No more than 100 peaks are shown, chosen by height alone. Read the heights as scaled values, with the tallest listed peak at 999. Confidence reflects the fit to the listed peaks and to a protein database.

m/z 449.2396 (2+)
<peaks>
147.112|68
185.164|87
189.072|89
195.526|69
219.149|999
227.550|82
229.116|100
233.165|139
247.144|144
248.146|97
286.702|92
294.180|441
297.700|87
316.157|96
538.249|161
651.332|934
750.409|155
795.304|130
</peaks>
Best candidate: FVLDEFK (99%)
Mods: none
Chemical formula: C44H64N8O12
Matched intensity: 76%
Bond coverage: 5 of 6
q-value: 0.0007
Taxon: Homo sapiens
Observed mass: 896.465 Da
Termini: one end was not made by the enzyme
Residues the ladder does not order: D4-E5
Marked peaks: y1 = 147.112 | a2 = 219.149 | int. LD = 229.116 | b2 = 247.144 | y2 = 294.180 | y4 = 538.249 | y5 = 651.332 | y6 = 750.409

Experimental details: The sample analysed here came from Homo sapiens. Experimental condition: strain: LS174T; material: colon epithelial cell line. The digestion used trypsin. Instrument: Q Exactive. Note that fragments of known charge are reported as if singly charged.